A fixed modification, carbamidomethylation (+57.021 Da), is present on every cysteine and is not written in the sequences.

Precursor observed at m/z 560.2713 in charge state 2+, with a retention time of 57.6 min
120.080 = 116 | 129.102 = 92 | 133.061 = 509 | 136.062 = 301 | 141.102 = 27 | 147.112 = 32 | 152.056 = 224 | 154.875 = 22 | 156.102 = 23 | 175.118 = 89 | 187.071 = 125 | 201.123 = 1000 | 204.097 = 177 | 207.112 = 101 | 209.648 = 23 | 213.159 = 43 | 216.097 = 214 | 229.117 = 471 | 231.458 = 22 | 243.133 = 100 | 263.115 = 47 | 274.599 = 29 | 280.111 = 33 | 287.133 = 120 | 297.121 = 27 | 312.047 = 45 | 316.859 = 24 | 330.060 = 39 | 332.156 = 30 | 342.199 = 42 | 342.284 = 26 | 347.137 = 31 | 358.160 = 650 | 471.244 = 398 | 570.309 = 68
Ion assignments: 201.123 a2, 358.160 b3, 133.061 y1, 229.117 b2, 471.244 b4, 216.097 int SQ, 204.097 y2, 187.071 y2-NH3, 287.133 int SQA, 243.133 int IE, 570.309 b5, 213.159 int LV, 342.199 int ELV, 347.137 int MSQ, 332.156 y3
Peptide candidates:
- DIELVMSQAN (firm, 99%)
Chemical formula: C46H78N12O18S
Theoretical neutral mass: 1118.5278 Da
Backbone bonds with an ion: 7 of 9
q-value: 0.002
From protein: Nascent polypeptide-associated complex subunit alpha (NACA, Q13765)
Residues the ladder does not order: D1-I2, M6-S7

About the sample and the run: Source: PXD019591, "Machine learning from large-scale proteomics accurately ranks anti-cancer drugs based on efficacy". Material from Homo sapiens was analysed. Sample conditions: material: cancer cell line. Proteins were digested with trypsin. Tandem mass spectra were obtained on Q Exactive Plus.